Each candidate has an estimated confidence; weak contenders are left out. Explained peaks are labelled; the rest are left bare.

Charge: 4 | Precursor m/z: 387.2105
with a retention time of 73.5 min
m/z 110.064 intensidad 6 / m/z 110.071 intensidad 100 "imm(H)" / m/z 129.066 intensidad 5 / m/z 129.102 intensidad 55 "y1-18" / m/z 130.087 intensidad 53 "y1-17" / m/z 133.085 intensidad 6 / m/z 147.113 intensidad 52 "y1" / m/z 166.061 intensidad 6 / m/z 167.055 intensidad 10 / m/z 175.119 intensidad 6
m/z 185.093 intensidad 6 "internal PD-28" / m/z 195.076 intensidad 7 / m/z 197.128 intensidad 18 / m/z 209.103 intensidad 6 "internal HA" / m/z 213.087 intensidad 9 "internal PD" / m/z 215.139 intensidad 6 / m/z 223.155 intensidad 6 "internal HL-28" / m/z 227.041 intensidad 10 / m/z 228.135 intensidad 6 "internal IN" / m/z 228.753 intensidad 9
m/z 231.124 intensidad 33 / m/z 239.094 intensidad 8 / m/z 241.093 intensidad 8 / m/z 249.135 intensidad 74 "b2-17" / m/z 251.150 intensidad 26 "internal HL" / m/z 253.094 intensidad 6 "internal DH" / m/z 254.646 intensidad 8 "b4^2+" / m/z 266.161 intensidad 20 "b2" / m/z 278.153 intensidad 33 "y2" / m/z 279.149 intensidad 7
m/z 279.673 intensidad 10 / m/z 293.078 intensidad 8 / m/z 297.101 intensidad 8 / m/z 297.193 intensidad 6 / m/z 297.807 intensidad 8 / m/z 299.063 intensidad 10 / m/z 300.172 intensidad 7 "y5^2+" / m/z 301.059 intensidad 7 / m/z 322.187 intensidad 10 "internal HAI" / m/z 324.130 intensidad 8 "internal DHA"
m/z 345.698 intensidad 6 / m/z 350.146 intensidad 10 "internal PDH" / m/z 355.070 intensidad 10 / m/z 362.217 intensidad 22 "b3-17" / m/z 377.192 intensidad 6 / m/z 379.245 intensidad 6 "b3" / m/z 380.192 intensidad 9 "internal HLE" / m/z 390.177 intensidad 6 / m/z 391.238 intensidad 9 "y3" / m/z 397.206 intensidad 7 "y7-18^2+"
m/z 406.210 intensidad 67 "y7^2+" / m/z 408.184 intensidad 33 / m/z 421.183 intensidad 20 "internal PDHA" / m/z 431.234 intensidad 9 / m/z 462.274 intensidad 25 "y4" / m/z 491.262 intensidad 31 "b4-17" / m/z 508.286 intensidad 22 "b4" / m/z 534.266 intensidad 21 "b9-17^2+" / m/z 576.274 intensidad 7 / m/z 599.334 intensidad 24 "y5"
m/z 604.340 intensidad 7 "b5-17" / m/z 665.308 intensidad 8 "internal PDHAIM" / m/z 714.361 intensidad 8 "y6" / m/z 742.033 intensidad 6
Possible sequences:
1) KHLEINPDHAIMK, very strong, 99%
Modified residues: none; Chemical formula: C68H112N20O19S; Monoisotopic mass: 1544.8133 Da; Backbone bonds with an ion: 10 of 12; Protein match: Heat shock protein 90 (hsp-90, Q18688); Organism: Caenorhabditis elegans; Observed mass: 1544.813 Da

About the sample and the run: The sample was sourced from Caenorhabditis elegans. Young adult worms sonicated in PTS buffer; biotinylated proteins enriched on streptavidin agarose; reduced, alkylated, trypsin digested, detergent removed, C18 desalted. Conditions of this sample: material: whole animals, neuronal proteins labelled by TurboID; genotype: pan-neuronal pkc-1(A160E) gain of function; pan-neuronal TurboID; time: young adult; extract: streptavidin-enriched proteins, phosphopeptides. Digestion of the proteins employed trypsin. Note that the data were acquired on Q Exactive HF with HCD fragmentation.